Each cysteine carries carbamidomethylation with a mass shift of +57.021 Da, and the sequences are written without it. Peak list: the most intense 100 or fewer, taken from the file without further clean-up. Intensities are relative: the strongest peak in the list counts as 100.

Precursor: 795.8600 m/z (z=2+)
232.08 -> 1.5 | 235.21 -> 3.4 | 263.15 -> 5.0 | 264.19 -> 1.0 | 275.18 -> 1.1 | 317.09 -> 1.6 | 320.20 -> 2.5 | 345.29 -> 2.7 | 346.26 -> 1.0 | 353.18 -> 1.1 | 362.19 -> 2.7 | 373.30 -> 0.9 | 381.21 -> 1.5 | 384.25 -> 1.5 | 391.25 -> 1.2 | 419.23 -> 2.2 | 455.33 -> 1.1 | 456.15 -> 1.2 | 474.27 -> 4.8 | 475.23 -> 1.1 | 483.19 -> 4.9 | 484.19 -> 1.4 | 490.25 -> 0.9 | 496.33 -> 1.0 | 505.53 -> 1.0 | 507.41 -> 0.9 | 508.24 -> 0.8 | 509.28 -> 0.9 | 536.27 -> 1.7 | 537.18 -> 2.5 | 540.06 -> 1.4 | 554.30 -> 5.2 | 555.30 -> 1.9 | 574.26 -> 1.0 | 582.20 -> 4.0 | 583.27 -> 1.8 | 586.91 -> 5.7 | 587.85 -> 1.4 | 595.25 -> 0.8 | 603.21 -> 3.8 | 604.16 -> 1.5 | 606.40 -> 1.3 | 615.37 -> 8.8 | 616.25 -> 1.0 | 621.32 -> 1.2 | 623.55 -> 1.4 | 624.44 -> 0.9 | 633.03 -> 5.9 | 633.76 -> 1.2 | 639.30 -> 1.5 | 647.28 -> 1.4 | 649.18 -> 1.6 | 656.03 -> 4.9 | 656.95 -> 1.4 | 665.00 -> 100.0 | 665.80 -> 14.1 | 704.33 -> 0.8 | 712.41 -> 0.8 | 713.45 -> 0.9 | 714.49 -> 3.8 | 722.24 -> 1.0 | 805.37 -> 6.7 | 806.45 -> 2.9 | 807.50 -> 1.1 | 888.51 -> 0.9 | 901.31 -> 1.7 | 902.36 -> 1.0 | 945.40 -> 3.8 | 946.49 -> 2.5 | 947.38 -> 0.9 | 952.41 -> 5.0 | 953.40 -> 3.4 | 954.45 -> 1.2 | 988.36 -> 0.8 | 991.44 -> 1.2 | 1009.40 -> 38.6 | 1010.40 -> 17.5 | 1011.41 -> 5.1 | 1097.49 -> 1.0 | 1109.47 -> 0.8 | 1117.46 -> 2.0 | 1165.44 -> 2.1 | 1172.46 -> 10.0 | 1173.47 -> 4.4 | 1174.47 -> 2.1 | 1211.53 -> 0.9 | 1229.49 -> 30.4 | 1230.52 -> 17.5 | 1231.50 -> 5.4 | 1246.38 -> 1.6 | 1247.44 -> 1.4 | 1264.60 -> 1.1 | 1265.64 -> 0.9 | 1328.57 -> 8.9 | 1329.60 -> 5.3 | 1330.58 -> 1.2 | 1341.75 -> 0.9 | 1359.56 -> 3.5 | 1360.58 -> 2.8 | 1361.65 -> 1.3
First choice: YVVGYGM[Oxidation]DSEELGR (highly likely); YVVGYGM[Oxidation]DSEEIGR (less likely)
Modified residues: oxidation on M7
Molecular formula: C68H103N17O25S
Calculated monoisotopic mass: 1589.7032 Da
Error: +1.4 ppm
Intensity explained: 72%
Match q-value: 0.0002
Residues whose order the peaks leave open: D8-S9, G13-R14
Assigned peaks for the first candidate: {"665.00": "y12++", "1009.40": "y9", "1229.49": "y11", "1010.40": "y9 iso1", "1230.52": "y11 iso1", "1172.46": "y10", "1328.57": "y12", "615.37": "y11++", "805.37": "y7", "586.91": "y10++", "1329.60": "y12 iso1", "554.30": "a5", "263.15": "b2", "952.41": "y8", "474.27": "y4", "1173.47": "y10 iso1", "582.20": "b5", "603.21": "y5", "714.49": "y13++", "1359.56": "b12", "235.21": "a2", "953.40": "y8 iso1", "806.45": "y7 iso1", "1360.58": "b12 iso1", "362.19": "b3", "345.29": "y3", "419.23": "b4", "1117.46": "b10", "583.27": "b5 iso1", "604.16": "y5 iso1", "475.23": "y4 iso1"}

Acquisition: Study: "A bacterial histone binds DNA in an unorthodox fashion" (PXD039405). Sample details: organism: Bdellovibrio bacteriovorus; material: cells; extract: sucrose gradient top fraction (soluble cytosolic proteins); method: LTQ Orbitrap Velos, CID, 120 min stepped gradient. Enzyme used for proteolysis: trypsin. Peptide fragmentation: CID. Expect fragment mass errors of up to 0.5 m/z.